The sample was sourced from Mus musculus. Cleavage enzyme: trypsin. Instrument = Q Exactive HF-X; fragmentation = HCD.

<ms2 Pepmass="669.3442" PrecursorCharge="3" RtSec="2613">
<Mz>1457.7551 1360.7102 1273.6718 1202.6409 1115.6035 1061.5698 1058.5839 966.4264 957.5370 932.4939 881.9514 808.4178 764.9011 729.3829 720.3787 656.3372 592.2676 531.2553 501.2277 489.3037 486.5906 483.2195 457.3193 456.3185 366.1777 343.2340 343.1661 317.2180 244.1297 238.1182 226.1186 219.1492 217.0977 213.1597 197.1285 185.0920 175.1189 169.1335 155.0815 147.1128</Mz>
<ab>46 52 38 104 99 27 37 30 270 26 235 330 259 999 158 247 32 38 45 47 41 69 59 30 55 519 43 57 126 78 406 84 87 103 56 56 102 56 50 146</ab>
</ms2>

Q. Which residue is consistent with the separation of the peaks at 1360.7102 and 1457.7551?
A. gap=97.0449; residue=proline (P); residue mass=97.0528

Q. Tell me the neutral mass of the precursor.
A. The expression (m/z − 1.00728) × 3 evaluates to 2005.011 Da.

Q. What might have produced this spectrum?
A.
#1 GSVFSAPSASGTPNKETAGLK 0.99

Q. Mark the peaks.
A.
147.1128,y_1
185.0920,PS internal
226.1186,b_3-H2O
244.1297,b_3
317.2180,y_3
489.3037,y_5
501.2277,PSASGT internal
531.2553,b_6-H2O
720.3787,y_15-H2O++
729.3829,y_15++
764.9011,y_16++
808.4178,y_17++
881.9514,y_18++
957.5370,y_9
1058.5839,y_10
1115.6035,y_11
1202.6409,y_12
1273.6718,y_13
1360.7102,y_14
1457.7551,y_15